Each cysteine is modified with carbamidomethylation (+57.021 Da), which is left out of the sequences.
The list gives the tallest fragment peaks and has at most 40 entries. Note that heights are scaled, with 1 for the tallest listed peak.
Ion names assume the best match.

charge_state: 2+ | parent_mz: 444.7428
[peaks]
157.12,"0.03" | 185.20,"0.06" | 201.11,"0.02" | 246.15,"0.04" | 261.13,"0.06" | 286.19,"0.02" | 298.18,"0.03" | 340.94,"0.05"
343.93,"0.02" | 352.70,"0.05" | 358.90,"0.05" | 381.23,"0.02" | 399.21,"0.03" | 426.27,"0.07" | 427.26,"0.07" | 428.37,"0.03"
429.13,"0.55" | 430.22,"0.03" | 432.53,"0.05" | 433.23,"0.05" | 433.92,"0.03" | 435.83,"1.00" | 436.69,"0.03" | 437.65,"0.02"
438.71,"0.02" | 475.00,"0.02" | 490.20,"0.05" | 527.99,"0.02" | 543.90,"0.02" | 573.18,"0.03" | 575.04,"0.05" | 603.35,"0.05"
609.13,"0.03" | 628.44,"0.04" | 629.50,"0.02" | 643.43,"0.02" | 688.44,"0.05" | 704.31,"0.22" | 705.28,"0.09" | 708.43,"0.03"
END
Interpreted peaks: 246.15 y2+ +AR; 490.20 y4+ +ED; 603.35 y5+ +L; 704.31 y6+ +T; 352.70 y6++; 185.20 b2+ +AL; 286.19 b3+ +T; 399.21 b4+ +L; 381.23 b4-H2O+; 435.83 p-H2O++; 705.28 y6+ isotope
Proposed peptides:
1) ALTLEDAR: 99%
Molecular formula: C37H65N11O14
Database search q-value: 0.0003
Taxon: Ceratopteris richardii
Precursor neutral mass: 887.471 Da
Order taken from the database: A1-L2, E5-D6, A7-R8

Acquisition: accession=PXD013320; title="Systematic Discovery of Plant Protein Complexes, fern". The sample comes from Ceratopteris richardii. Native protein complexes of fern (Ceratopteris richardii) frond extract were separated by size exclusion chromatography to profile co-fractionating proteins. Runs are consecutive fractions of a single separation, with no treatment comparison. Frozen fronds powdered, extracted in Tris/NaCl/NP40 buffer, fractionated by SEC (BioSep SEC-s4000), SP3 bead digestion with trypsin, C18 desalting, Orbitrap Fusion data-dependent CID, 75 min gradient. Experimental condition: run type: fraction series; material: frond extract; extract: native extract, size exclusion chromatography. The proteins underwent trypsin digestion. Data acquired on Orbitrap Fusion. Fragment m/z values are accurate only to about 0.5.